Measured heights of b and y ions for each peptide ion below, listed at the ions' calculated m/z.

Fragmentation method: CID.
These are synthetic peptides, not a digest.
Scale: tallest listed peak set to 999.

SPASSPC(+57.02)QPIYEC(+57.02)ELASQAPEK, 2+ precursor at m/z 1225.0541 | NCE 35
373.208 60 y3
430.193 20 b5
444.245 70 y4
572.304 20 y5
659.336 140 y6
730.373 110 y7
815.335 110 b8
817.890 20 y14²⁺
843.457 80 y8
881.919 20 y15²⁺
961.935 20 y16²⁺
972.500 40 y9
1010.461 719 y17²⁺
1025.472 110 b10
1053.977 180 y18²⁺
1097.493 70 y19²⁺
1132.530 240 y10
1181.538 40 y21²⁺
1188.535 90 b11
1261.573 220 y11
1317.578 70 b12
1424.636 390 y12
1477.609 10 b13
1537.720 30 y13
1606.651 30 b14
1634.773 999 y14
1719.735 60 b15
1762.832 70 y15
1790.772 90 b16
1877.804 20 b17
1922.862 30 y16

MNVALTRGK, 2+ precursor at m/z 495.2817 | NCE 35
204.134 30 y2
246.091 539 b2
323.206 10 y6²⁺
345.159 320 b3
360.235 60 y3
372.740 150 y7²⁺
416.196 100 b4
422.229 10 b8²⁺
429.761 250 y8²⁺
461.283 350 y4
529.280 40 b5
574.367 490 y5
630.328 20 b6
645.404 999 y6
744.473 440 y7
786.429 70 b7
843.451 50 b8
858.516 80 y8

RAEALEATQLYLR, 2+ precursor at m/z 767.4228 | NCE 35
228.146 23 b2
288.203 45 y2
357.188 272 b3
371.198 45 b7²⁺
421.722 23 b8²⁺
428.225 68 b4
451.266 45 y3
485.751 45 b9²⁺
497.272 23 y8²⁺
541.309 227 b5
542.293 114 b10²⁺
564.350 114 y4
623.825 23 b11²⁺
653.854 136 y11²⁺
670.352 818 b6
692.409 114 y5
741.389 272 b7
793.457 114 y6
842.437 114 b8
864.494 999 y7
970.495 454 b9
993.536 250 y8
1083.579 500 b10
1106.620 159 y9
1177.658 659 y10
1246.643 340 b11
1306.700 227 y11
1359.727 409 b12
1377.737 340 y12